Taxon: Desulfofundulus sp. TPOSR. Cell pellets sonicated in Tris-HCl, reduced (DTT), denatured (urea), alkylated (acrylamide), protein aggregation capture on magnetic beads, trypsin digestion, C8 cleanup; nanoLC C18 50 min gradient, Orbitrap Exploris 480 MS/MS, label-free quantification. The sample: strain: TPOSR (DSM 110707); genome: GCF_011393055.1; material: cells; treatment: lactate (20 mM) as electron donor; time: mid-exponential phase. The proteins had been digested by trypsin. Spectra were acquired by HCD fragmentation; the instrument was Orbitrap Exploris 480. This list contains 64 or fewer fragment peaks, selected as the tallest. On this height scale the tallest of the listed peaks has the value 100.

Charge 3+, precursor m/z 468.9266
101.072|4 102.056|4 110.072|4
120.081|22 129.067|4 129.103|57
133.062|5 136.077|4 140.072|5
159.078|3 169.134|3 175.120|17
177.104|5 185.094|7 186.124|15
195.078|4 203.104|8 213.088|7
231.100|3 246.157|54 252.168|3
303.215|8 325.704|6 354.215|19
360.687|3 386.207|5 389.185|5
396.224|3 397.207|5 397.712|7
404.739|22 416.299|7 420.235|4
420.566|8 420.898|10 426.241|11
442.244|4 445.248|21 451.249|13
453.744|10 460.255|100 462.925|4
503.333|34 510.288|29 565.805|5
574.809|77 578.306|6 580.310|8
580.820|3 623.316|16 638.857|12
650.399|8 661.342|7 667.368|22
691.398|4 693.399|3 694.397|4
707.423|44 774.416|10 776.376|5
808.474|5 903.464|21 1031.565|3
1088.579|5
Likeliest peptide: AGKEIIFREDAR
Estimated confidence: secure
Elemental formula: C61H101N19O19 | Error: +4.2 ppm | Bond coverage: 8 of 11 | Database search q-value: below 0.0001 | Observed mass: 1403.758 Da | Residues whose order the peaks leave open: F7-D10
Interpreted peaks: a2 = 101.072, imm(E) = 102.056, imm(F) = 120.081, b2 = 129.067, y1 = 175.120, b4-NH3++ = 185.094, y2 = 246.157, b4 = 386.207, y6++ = 397.207, y10+++ = 426.241, y11+++ = 445.248, y7++ = 453.744, prec-H2O+++ = 462.925, y8++ = 510.288, y9-H2O++ = 565.805, y9++ = 574.809, b10++ = 580.310, y10++ = 638.857, y11++ = 667.368, y6-NH3 = 776.376